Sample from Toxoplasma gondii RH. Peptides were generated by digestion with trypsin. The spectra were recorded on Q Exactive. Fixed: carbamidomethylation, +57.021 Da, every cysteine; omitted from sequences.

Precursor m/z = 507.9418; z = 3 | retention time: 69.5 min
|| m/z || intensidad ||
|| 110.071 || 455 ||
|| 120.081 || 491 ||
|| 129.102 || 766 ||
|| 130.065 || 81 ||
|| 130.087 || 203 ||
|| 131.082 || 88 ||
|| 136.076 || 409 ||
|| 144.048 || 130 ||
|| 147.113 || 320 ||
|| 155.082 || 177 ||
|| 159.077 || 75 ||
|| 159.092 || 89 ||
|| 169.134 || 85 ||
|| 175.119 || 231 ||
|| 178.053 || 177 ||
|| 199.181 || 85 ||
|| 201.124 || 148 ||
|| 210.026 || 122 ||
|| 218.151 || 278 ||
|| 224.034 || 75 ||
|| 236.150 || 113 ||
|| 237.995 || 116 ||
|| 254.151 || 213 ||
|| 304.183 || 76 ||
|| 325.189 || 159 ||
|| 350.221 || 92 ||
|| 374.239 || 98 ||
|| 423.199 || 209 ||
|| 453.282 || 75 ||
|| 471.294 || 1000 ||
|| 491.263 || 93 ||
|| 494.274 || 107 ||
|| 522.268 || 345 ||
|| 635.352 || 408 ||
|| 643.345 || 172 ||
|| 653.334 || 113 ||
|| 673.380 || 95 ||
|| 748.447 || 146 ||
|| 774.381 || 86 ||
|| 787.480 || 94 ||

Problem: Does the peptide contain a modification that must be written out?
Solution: None.

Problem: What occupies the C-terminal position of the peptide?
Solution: Residue: lysine (K).

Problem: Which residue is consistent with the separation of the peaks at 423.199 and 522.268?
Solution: Delta = 99.069; match: valine (V) (residue mass 99.068).

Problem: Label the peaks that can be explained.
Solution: {"147.113": "y1 +K", "218.151": "y2 +A", "374.239": "y4 +GV", "471.294": "y5 +P", "236.150": "y5^2", "643.345": "y7 +GD", "774.381": "y8 +M", "423.199": "b4", "522.268": "b5 +V", "635.352": "b6 +L", "129.102": "y1-H2O", "130.087": "y1-NH3", "201.124": "y2-NH3", "494.274": "a5", "155.082": "internal PG", "254.151": "internal PGV", "325.189": "internal PGVA", "350.221": "internal IHV", "110.071": "Imm-H"}

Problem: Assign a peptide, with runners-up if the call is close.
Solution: GDIHVLLMGDPGVAK [99%]

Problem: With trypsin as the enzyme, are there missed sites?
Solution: Missed cleavages: none.

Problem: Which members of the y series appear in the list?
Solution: y1, y2, y4, y5, y7 and y8.

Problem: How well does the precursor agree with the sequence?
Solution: Taking 507.9413 as the calculated m/z, the error equals +1.0 ppm.

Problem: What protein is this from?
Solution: DNA helicase (BN1205_060010, V4ZAT4), residues 461 to 475.